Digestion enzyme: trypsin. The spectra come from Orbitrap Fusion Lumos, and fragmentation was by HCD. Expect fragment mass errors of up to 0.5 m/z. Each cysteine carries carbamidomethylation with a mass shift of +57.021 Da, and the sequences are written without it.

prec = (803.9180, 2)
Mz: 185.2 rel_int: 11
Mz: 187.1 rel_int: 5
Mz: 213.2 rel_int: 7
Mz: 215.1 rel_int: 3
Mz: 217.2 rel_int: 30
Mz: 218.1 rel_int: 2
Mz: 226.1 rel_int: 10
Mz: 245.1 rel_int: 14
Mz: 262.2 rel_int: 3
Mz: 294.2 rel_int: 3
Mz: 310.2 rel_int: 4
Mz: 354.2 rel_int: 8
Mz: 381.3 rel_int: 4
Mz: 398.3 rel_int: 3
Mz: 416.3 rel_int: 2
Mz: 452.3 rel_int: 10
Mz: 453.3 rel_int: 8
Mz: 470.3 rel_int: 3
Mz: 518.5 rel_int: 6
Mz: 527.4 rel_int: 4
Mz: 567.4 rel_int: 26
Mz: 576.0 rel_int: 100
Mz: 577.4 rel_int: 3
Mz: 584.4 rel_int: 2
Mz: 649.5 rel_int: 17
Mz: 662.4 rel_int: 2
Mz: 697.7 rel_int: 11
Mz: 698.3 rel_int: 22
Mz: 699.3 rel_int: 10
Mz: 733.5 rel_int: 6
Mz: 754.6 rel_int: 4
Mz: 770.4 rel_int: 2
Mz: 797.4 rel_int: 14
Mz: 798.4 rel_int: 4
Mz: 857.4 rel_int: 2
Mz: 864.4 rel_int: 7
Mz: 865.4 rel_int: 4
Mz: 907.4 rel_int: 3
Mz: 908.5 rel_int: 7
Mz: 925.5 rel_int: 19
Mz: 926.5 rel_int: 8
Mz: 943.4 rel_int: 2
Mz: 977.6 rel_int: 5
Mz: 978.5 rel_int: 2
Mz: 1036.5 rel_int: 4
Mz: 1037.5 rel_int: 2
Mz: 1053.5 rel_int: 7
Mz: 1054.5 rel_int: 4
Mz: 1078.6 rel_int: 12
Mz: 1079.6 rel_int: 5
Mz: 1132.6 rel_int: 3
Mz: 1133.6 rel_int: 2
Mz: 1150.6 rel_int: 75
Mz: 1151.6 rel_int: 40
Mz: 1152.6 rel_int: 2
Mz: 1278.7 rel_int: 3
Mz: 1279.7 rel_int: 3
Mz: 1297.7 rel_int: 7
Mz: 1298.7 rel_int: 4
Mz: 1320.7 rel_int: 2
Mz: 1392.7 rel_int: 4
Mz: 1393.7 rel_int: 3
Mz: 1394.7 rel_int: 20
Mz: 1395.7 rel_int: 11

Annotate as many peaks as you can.
y2 +FK = 294.2, y3 +S = 381.3, y4 +A = 452.3, y5 +D = 567.4, y6 +M = 698.3, y7 +V = 797.4, y8 +Q = 925.5, y9 +Q = 1053.5, y9++ = 527.4, y10 +P = 1150.6, y10++ = 576.0, y11 +F = 1297.7, y11++ = 649.5, y12 +P = 1394.7, y12++ = 697.7, b2 +VL = 213.2, b3 +P = 310.2, y8-H2O = 907.4, y8-NH3 = 908.5, y9-NH3 = 1036.5, y10-H2O = 1132.6, a2 = 185.2, y6 M+1 = 699.3, y7 M+1 = 798.4, y8 M+1 = 926.5, y9-NH3 M+1 = 1037.5, y9 M+1 = 1054.5, y10 M+1 = 1151.6, y11 M+1 = 1298.7, y12 M+1 = 1395.7

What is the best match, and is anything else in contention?
VLPFPQQVMDASFK (prob. 99%)

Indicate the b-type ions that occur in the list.
b2 and b3.

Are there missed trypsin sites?
Count: 0.

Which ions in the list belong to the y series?
y2, y3, y4, y5, y6, y7, y8, y9, y10, y11 and y12.